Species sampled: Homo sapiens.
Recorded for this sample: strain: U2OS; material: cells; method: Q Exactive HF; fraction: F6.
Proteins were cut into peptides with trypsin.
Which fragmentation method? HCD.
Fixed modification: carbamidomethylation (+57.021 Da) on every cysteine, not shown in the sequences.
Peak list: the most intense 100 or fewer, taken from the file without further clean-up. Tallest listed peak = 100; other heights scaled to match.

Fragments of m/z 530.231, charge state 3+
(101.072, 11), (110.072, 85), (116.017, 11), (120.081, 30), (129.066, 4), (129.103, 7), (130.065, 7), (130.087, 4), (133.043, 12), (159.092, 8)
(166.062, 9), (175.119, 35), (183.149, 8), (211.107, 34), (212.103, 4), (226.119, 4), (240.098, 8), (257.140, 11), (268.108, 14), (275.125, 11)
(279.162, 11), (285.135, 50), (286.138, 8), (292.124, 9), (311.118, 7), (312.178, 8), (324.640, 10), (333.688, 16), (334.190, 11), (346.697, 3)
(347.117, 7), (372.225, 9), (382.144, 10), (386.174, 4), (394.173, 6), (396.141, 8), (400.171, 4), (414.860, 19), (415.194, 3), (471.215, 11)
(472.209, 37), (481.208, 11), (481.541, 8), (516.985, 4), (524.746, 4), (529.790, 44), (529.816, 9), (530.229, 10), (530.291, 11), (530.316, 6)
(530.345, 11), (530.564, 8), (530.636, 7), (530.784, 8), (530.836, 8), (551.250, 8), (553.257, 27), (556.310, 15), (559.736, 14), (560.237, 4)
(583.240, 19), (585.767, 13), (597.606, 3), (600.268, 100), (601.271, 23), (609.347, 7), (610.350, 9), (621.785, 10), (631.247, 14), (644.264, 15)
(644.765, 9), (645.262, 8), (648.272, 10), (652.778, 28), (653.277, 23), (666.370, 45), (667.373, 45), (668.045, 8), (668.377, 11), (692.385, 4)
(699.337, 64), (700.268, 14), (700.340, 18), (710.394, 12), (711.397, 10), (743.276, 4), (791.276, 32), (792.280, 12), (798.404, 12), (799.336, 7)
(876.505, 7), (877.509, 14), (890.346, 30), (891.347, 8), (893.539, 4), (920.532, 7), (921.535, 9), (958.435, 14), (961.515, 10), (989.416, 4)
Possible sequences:
1. FHWCCVVQCHR - 99%
PTMs: only the fixed ones
Molecular formula: C68H97N23O16S3
Monoisotopic mass: 1587.6646 Da
Backbone bonds with an ion: 10 of 10
Observed mass: 1587.671 Da
Matched peaks: y1 (175.119) | y2 (312.178) | y3 (472.209) | y4 (600.268) | y5 (699.337) | y6 (798.404) | y7 (958.435) | y8++ (559.736) | y9++ (652.778) | y10+++ (481.208) | b2 (285.135) | b3 (471.215) | b4 (631.247) | b5 (791.276) | b5++ (396.141) | b6 (890.346) | b7 (989.416) | y4-NH3 (583.240) | y4-NH3++ (292.124) | y9-NH3++ (644.264) | a2 (257.140) | prec+++ (530.229) | internal WC (347.117) | Q immonium (101.072) | H immonium (110.072) | F immonium (120.081) | C(cam) immonium (133.043) | W immonium (159.092) | b2 isotope (286.138) | y10+++ isotope (481.541) | y8++ isotope (560.237) | y4 isotope (601.271) | y9-NH3++ isotope (644.765) | y9-NH3++ 2nd isotope (645.262) | y9++ isotope (653.277) | y5 isotope (700.340) | b5 isotope (792.280) | b6 isotope (891.347)
Likely co-fragmented peptide: RLPGANTPLPGLSHR (3+, m/z 529.30): b6 (609.347) | y6 (666.370) | b7 (710.394) | y8 (876.505) | b9 (920.532)